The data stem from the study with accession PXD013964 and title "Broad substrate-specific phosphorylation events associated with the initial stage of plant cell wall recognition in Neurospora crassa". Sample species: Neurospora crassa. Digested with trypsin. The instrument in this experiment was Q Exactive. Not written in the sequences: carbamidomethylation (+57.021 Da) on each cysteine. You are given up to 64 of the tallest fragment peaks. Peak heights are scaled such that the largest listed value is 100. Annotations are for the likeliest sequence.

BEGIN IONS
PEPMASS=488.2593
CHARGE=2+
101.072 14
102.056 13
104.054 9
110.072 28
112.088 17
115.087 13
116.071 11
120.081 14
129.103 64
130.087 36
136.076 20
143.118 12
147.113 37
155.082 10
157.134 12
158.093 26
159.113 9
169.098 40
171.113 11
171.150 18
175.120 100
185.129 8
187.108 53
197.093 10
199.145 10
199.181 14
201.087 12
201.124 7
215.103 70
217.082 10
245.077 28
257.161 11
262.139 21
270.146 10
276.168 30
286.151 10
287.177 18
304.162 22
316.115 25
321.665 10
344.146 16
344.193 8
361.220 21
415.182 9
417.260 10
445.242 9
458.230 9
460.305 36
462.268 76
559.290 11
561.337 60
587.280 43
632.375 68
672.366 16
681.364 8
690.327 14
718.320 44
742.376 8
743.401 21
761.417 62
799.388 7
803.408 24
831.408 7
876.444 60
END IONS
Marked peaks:
- 102.056: imm. E
- 112.088: imm. R-NH3
- 143.118: internal AV-CO
- 158.093: y(1)-NH3
- 171.113: internal AV
- 175.120: y(1)
- 187.108: a(2)
- 197.093: b(2)-H2O
- 201.087: internal EA
- 201.124: internal VT
- 215.103: b(2)
- 217.082: internal DE-CO
- 245.077: internal DE
- 257.161: y(2)-NH3
- 316.115: internal DEA
- 344.146: b(3)
- 344.193: y(3)-NH3
- 361.220: y(3)
- 415.182: b(4)
- 445.242: y(4)-NH3
- 462.268: y(4)
- 561.337: y(5)
- 632.375: y(6)
- 743.401: y(7)-H2O
- 761.417: y(7)
- 876.444: y(8)
Putative IDs:
* VDEAVTSVR (99%)
Molecular formula: C40H70N12O16 | Theoretical neutral mass: 974.5033 Da | Mass error: +0.8 ppm | Source protein: MICOS complex subunit (NCU02064, Q7SEZ9) | Residues: 261-269 | Organism: Neurospora crassa